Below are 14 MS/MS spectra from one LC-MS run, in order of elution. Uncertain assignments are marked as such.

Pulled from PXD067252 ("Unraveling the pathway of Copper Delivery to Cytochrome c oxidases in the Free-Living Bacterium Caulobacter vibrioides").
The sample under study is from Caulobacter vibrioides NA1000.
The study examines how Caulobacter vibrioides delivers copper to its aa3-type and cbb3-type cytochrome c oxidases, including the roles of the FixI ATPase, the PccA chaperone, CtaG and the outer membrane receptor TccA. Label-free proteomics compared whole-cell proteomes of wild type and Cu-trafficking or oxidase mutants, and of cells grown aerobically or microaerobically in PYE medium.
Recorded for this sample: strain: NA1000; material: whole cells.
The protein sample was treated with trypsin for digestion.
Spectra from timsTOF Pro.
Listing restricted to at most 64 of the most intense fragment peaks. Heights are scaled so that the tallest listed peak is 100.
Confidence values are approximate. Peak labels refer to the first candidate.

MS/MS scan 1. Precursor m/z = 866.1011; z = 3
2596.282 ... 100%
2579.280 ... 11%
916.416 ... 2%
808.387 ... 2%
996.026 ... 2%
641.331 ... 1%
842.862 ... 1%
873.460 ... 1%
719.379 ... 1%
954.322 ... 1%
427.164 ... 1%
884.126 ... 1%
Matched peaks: 641.331 -> y11++ | 719.379 -> y12++ +R | 996.026 -> y17++ | 2596.282 -> p
ID: GGYRGDRPQGDRPQGDRPQQTVR
Est. probability: 60%
Alternatives: nothing close

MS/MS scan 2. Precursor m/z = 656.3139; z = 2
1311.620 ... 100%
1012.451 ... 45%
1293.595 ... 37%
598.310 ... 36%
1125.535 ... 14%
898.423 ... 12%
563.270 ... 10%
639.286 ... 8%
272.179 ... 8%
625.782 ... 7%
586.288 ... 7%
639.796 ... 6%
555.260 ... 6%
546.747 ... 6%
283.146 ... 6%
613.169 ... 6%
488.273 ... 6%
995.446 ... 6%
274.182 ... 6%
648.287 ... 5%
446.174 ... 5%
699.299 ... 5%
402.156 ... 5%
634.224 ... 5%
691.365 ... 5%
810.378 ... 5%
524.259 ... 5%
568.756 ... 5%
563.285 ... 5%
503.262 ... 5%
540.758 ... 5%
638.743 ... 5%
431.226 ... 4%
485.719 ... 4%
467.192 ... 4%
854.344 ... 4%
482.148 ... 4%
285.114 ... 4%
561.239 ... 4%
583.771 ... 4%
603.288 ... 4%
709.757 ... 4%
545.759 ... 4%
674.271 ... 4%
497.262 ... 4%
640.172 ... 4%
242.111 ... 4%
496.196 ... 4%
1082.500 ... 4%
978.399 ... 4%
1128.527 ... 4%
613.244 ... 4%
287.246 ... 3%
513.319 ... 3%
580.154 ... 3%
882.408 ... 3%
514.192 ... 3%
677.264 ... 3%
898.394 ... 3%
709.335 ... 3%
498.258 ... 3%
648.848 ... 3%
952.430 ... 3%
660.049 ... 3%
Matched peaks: 497.262 -> y4 | 598.310 -> y5 +T | 898.423 -> y8 +GDQ | 1012.451 -> y9 +N | 1125.535 -> y10 +L | 563.270 -> y10++ | 952.430 -> b8 | 709.335 -> y6-NH3 | 995.446 -> y9-NH3 | 272.179 -> a2 | 1311.620 -> p
ID: WLNGDQTHQGR
Est. probability: 99%
Alternatives: nothing close

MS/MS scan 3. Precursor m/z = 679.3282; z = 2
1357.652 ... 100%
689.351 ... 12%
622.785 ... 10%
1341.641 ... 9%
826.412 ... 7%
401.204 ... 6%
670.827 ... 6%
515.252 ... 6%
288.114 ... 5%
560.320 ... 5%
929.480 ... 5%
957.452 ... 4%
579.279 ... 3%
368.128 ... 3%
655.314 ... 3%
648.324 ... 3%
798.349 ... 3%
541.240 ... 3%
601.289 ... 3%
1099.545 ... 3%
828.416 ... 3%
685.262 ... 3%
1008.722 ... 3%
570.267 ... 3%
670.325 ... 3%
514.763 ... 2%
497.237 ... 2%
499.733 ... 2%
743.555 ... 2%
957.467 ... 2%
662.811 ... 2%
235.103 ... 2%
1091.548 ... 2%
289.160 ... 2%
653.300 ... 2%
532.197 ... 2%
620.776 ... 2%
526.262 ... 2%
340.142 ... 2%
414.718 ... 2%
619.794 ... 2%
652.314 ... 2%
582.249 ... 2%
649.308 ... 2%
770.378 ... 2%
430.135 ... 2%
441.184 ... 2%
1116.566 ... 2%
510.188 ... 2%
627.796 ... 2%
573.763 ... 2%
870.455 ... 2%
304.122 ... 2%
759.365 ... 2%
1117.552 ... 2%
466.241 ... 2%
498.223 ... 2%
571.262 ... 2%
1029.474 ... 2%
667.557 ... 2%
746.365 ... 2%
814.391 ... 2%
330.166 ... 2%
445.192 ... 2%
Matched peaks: 289.160 -> y3 +GGR | 560.320 -> y6 +TAV | 689.351 -> y7 +E | 826.412 -> y8 +H | 957.452 -> y9 +M | 579.279 -> y11++ +EA | 622.785 -> y12++ +S | 330.166 -> b3 +LSE | 401.204 -> b4 +A | 798.349 -> b7 +MHE | 570.267 -> y11-H2O++ | 670.325 -> p-H2O++ | 670.827 -> p-NH3++ | 1357.652 -> p | 340.142 -> int. AMH
ID: LSEAMHETAVGGR
Est. probability: 99%
Alternatives: nothing close

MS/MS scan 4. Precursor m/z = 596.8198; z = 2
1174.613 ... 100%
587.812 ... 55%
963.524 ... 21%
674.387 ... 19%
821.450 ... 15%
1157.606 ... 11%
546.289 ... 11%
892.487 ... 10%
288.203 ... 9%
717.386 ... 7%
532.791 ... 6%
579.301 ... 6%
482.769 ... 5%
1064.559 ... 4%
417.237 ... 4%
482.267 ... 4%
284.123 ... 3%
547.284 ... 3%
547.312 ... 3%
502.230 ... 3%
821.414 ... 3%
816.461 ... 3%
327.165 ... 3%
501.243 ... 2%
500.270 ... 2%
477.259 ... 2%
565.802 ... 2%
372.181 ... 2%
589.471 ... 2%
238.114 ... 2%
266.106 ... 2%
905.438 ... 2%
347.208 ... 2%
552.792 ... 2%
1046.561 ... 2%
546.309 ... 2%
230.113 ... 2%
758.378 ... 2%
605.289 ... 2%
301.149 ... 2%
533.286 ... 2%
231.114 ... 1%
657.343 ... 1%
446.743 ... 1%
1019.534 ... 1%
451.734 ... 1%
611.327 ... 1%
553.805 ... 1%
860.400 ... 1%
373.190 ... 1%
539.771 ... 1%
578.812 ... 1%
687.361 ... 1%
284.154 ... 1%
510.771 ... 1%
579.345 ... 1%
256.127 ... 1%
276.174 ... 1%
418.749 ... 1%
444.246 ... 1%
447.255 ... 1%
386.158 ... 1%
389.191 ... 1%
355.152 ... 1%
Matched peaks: 288.203 -> y2 +LR | 417.237 -> y3 +E | 546.289 -> y4 +E | 674.387 -> y5 +K | 821.450 -> y6 +F | 892.487 -> y7 +A | 446.743 -> y7++ | 963.524 -> y8 +A | 482.267 -> y8++ | 1064.559 -> y9 +T | 532.791 -> y9++ | 230.113 -> b2 +QT | 301.149 -> b3 +A | 372.181 -> b4 +A | 905.438 -> b8 | 1046.561 -> y9-H2O | 284.123 -> b3-NH3 | 501.243 -> b5-H2O | 502.230 -> b5-NH3 | 758.378 -> b7-H2O | 587.812 -> p-H2O++ | 347.208 -> int. AFK | 500.270 -> int. KEEL
ID: QTAAFKEELR
Est. probability: 99%
Alternatives: nothing close

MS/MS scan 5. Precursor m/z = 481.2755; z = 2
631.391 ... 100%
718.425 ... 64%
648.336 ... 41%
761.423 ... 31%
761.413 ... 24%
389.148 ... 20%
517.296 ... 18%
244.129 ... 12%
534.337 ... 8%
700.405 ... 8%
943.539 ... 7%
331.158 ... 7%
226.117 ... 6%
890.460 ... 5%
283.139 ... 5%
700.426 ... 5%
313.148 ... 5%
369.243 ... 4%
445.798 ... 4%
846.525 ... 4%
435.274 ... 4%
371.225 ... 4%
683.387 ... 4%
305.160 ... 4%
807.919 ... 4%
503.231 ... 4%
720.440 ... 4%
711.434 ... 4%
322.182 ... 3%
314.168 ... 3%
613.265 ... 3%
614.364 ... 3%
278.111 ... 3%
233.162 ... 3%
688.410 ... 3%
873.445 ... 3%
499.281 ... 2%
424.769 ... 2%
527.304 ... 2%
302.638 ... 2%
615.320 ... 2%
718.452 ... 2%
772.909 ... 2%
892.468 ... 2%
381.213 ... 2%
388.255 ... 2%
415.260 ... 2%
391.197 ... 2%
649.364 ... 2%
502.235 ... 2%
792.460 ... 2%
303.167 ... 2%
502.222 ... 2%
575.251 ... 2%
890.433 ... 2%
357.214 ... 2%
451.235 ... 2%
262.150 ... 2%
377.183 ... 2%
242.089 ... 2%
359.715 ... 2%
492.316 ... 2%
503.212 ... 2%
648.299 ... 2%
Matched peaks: 322.182 -> y2 +FR | 435.274 -> y3 +L | 534.337 -> y4 +V | 631.391 -> y5 +P | 718.425 -> y6 +S | 359.715 -> y6++ | 846.525 -> y7 +K | 244.129 -> b2 +DK | 331.158 -> b3 +S | 305.160 -> y2-NH3 | 614.364 -> y5-NH3 | 700.405 -> y6-H2O | 226.117 -> b2-H2O | 313.148 -> b3-H2O | 303.167 -> a3
ID: DKSPVLFR
Est. probability: 99%
Alternatives: nothing close

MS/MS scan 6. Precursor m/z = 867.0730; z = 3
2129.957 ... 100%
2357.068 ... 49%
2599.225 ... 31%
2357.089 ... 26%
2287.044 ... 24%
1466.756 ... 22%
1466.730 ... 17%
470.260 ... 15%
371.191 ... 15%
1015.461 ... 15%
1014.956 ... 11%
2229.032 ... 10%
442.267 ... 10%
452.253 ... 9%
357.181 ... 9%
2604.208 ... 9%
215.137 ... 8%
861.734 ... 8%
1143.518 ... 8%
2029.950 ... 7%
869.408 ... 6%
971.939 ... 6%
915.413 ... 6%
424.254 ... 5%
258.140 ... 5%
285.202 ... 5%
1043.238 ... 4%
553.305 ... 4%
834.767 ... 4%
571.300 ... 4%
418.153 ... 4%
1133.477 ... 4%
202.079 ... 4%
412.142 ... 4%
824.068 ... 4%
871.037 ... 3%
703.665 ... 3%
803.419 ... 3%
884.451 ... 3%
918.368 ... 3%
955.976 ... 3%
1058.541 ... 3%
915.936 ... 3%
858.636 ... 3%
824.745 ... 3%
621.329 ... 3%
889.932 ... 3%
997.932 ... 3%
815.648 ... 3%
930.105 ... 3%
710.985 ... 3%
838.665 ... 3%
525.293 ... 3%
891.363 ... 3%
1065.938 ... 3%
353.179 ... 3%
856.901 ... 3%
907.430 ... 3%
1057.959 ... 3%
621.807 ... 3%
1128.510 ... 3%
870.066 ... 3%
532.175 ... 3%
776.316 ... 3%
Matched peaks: 621.329 -> y11++ | 1466.730 -> y13 +PQ | 856.901 -> y15++ +MD | 1014.956 -> y18++ +SND | 2129.957 -> y19 +T | 2229.032 -> y20 +V | 1143.518 -> y21++ +G | 2357.089 -> y22 +A | 371.191 -> b4 | 470.260 -> b5 +V | 571.300 -> b6 +T | 1133.477 -> b11 | 353.179 -> b4-H2O | 452.253 -> b5-H2O | 553.305 -> b6-H2O | 869.408 -> b9-H2O | 215.137 -> a2 | 442.267 -> a5 | 1015.461 -> y18++ 13C
ID: EIAGVTSNDMDPQPTGRPGEWDVK
Est. probability: 90%
Alternatives: nothing close

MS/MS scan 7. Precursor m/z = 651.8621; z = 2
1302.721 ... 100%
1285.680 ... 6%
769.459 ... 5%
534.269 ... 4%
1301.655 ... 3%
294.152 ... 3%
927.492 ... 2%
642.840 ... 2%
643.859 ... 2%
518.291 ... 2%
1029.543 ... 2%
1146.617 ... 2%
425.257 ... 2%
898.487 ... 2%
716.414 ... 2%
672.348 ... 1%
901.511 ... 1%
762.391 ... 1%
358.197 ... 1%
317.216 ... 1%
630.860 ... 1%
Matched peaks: 534.269 -> y4 | 762.391 -> y6 +LD | 1146.617 -> y10 | 769.459 -> b7 | 898.487 -> b8 +E | 1029.543 -> b9 +M | 425.257 -> b4-NH3 | 1302.721 -> p
ID: RATIVLDEMVR
Est. probability: 90%
Alternatives: nothing close

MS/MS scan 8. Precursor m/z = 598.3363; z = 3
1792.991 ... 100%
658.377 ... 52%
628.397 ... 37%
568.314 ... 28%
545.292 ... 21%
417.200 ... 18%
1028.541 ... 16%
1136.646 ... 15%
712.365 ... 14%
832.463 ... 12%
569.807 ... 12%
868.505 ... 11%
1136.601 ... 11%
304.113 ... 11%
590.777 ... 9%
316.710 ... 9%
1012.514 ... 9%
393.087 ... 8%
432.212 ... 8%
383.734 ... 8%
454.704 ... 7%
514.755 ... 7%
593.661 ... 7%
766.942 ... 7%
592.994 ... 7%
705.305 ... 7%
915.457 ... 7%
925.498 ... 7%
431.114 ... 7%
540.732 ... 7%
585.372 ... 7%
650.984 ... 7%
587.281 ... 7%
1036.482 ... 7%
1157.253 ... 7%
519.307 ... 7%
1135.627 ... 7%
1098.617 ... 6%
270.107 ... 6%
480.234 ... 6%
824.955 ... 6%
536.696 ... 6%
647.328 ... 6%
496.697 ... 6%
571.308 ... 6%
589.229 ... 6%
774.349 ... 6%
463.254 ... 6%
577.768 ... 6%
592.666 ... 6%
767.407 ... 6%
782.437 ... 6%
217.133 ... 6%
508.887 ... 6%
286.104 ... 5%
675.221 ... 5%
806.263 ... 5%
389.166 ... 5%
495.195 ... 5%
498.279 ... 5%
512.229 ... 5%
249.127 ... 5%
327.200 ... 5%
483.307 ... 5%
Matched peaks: 628.397 -> y6 | 925.498 -> y8 +C(+57.02)H | 463.254 -> y8++ | 1135.627 -> y10 +PL | 568.314 -> y10++ | 782.437 -> y14++ | 432.212 -> b4 | 545.292 -> b5 +L | 658.377 -> b6 +I | 868.505 -> b8 +PL | 1028.541 -> b9 +C(+57.02) | 592.666 -> p-NH3+++ | 1792.991 -> p | 286.104 -> int. TSD-H2O | 304.113 -> int. TSD | 417.200 -> int. TSDL
ID: KTSDLIPLC(+57.02)HPLALSK
Est. probability: 90%
Alternatives: nothing close

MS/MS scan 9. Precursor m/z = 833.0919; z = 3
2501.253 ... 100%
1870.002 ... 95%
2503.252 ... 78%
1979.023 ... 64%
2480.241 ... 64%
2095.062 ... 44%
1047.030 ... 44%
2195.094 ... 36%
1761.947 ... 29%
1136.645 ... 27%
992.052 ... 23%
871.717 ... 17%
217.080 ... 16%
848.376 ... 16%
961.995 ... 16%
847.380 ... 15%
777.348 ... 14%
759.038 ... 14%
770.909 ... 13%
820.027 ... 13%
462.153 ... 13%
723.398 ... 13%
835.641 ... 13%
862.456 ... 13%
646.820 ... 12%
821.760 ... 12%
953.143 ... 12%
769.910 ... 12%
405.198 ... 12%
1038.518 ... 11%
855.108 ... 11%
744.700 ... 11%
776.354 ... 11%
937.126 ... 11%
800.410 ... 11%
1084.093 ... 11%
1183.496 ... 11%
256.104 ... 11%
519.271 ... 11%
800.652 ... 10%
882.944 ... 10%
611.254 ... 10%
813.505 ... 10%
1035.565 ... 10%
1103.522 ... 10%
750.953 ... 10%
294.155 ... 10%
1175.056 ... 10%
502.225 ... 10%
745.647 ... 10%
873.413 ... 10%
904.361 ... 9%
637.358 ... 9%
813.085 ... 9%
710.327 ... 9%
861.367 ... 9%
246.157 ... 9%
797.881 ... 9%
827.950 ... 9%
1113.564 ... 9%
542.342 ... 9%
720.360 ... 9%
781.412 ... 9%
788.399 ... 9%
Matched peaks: 1136.645 -> y11 | 637.358 -> y12++ +H | 1761.947 -> y16 | 1979.023 -> y18 +GC(+57.02) | 1047.030 -> y19++ +N | 1038.518 -> y19-NH3++ | 502.225 -> b5-NH3
ID: VGFTNGC(+57.02)FDLLHPGHVSLLSQAK
Est. probability: 60%
Alternatives: nothing close

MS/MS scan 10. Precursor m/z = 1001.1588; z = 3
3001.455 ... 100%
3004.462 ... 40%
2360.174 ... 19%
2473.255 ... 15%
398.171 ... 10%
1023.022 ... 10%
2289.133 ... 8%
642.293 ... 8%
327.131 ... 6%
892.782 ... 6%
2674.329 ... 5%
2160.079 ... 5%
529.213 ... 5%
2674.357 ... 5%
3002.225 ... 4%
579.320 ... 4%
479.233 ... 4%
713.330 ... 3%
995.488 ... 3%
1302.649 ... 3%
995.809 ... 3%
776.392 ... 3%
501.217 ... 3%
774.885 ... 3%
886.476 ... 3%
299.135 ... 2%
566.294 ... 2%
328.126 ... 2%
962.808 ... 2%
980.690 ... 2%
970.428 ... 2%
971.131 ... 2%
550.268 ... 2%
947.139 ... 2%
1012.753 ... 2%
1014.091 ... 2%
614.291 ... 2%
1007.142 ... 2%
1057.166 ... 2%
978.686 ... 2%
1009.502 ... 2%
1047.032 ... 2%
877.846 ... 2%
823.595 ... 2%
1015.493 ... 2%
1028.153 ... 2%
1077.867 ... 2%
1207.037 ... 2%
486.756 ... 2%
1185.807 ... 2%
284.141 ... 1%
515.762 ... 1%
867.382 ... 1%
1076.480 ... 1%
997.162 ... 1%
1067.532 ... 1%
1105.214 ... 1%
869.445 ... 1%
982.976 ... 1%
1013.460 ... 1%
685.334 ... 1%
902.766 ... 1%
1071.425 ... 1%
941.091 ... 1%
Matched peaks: 776.392 -> y7 | 486.756 -> y9++ +PV | 579.320 -> y11++ +KG | 1023.022 -> y19++ | 2160.079 -> y20 +D | 2289.133 -> y21 +E | 2360.174 -> y22 +A | 2473.255 -> y23 +L | 1302.649 -> y24++ +M | 327.131 -> b2 +YY | 398.171 -> b3 +A | 529.213 -> b4 +M | 642.293 -> b5 +L | 713.330 -> b6 +A | 1015.493 -> b18++ | 299.135 -> a2 | 501.217 -> a4 | 685.334 -> a6 | 995.488 -> p-NH3+++ | 3001.455 -> p | 479.233 -> int. YAML
ID: YYAMLAEDQFGEAEILKGPVGETNSLR
Est. probability: 90%
Alternatives: nothing close

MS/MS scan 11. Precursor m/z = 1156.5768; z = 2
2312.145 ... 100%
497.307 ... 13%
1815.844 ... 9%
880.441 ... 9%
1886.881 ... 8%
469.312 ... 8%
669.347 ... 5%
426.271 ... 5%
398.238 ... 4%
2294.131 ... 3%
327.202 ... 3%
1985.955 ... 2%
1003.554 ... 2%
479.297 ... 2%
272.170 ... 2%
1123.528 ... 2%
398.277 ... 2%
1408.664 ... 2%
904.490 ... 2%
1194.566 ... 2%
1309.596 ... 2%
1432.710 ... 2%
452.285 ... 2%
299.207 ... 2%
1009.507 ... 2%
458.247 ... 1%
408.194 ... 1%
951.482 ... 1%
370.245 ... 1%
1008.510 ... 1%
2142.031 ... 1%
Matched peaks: 272.170 -> y2 +PR | 458.247 -> y3 +W | 669.347 -> y6 +PGG | 880.441 -> y8 +PN | 951.482 -> y9 +A | 1008.510 -> y10 +G | 1123.528 -> y11 +D | 1194.566 -> y12 +A | 1309.596 -> y13 +D | 1408.664 -> y14 +V | 1815.844 -> y17 +PYF | 1886.881 -> y18 +A | 1985.955 -> y19 +V | 2142.031 -> y21 +GV | 327.202 -> b4 | 426.271 -> b5 +V | 497.307 -> b6 +A | 904.490 -> b9 +PYF | 1003.554 -> b10 +V | 1432.710 -> b15 | 479.297 -> b6-H2O | 299.207 -> a4 | 398.277 -> a5 | 469.312 -> a6 | 2312.145 -> p | 408.194 -> int. PYF
ID: GLGVVAPYFVDADGAPNPGGWPR
Est. probability: 99%
Alternatives: nothing close

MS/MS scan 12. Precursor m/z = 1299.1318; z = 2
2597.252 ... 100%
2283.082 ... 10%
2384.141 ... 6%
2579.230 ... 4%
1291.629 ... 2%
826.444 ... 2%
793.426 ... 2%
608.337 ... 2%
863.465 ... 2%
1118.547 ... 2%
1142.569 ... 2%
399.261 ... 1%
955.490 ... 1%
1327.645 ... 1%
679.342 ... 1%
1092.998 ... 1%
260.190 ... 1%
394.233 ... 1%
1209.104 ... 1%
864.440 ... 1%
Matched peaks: 679.342 -> y5 | 863.465 -> y7 +AL | 2283.082 -> y20 | 2384.141 -> y21 +T | 826.444 -> b8 | 955.490 -> b9 +E | 1118.547 -> b10 +Y | 2597.252 -> p
ID: NVTPGPIFEYAQDSNTALFDIER
Est. probability: 90%
Alternatives: nothing close

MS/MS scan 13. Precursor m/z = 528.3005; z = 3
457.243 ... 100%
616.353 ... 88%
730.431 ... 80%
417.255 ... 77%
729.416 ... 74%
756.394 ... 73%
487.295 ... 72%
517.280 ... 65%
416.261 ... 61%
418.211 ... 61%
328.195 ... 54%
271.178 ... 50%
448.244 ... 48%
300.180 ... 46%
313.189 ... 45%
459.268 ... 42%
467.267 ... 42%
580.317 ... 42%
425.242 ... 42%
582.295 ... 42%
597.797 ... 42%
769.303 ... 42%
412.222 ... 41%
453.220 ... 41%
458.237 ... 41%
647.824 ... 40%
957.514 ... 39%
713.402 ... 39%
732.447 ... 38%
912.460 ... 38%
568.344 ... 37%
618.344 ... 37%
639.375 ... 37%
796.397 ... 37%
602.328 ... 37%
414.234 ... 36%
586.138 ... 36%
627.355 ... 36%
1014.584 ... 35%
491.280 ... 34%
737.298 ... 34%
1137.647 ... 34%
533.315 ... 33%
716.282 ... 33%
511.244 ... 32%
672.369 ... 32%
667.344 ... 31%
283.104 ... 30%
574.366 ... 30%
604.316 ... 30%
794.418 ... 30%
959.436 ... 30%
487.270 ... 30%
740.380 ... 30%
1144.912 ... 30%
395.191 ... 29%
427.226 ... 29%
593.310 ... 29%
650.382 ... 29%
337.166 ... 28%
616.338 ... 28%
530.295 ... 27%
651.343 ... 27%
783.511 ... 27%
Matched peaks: 416.261 -> y4 | 487.295 -> y5 +A | 616.338 -> y6 +E | 729.416 -> y7 +I | 457.243 -> b5 | 271.178 -> y2-NH3 | 328.195 -> y3-NH3 | 667.344 -> b7-NH3
ID: NLTGAINAVIEAAGLR
Est. probability: 90%
Alternatives: nothing close

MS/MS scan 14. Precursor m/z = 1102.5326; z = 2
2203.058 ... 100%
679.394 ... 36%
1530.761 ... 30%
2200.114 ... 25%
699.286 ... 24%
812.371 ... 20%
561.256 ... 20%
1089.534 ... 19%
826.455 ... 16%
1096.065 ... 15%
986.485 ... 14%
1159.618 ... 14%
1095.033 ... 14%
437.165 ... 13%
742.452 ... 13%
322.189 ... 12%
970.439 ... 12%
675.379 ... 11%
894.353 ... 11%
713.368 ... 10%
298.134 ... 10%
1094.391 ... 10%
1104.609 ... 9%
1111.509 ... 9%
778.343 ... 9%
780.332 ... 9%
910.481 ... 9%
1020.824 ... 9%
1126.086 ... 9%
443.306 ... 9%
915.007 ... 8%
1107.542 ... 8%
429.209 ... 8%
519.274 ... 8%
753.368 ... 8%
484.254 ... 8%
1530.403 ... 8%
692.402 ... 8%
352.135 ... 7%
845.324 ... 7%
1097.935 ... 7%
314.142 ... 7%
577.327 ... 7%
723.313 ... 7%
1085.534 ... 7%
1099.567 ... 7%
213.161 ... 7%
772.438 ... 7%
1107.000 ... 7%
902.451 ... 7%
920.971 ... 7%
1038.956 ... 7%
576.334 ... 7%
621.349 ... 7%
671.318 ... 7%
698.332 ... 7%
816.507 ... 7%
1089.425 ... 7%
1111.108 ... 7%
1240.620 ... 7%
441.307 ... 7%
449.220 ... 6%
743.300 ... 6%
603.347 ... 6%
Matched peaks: 322.189 -> y2 +FR | 679.394 -> y5 +PFI | 826.455 -> y6 +F | 986.485 -> y7 +C(+57.02) | 1099.567 -> y8 +L | 437.165 -> b4 | 778.343 -> b7 +NQV
ID: SDYANQVNNVLC(+57.02)FPFIFR
Est. probability: 90%
Alternatives: nothing close